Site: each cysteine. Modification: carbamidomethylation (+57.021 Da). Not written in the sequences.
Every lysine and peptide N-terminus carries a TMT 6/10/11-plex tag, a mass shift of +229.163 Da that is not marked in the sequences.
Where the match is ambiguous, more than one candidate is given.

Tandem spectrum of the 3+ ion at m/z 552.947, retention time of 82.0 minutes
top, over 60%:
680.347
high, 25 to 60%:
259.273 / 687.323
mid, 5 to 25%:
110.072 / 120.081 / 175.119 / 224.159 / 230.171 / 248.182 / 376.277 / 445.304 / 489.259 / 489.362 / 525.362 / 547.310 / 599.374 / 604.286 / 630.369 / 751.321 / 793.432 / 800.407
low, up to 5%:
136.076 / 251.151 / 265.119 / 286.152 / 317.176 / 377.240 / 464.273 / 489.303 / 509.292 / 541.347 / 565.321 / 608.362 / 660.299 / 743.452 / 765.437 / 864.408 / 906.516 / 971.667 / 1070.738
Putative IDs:
- FSTDILM(ox)DWQR (confident)
Modified residues: oxidation on M7
Formula: C71[13C]4H114N17[15N]O22S
Calculated mass: 1655.8180 Da
Backbone bonds with an ion: 9 of 10
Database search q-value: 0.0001
Source protein: Inositol 2-dehydrogenase/D-chiro-inositol 3-dehydrogenase (iolG, P26935)
Residues: 264-274
Neutral mass: 1655.819 Da
Fragment ions: 680.347 b4, 687.323 y5-CH4SO, 230.171 tag ion, 793.432 b5, 489.259 y3, 604.286 y4, 175.119 y1, 800.407 y6-CH4SO, 751.321 y5, 120.081 F immonium, 547.310 b3-H2O, 377.240 b1, 464.273 b2, 565.321 b3, 906.516 b6, 286.152 y2-NH3, 864.408 y6, 765.437 a5

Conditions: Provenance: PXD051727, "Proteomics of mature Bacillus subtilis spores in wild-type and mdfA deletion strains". Taxon: Bacillus subtilis PY79. Digestion enzyme: trypsin. The mass spectrometer was Orbitrap Fusion.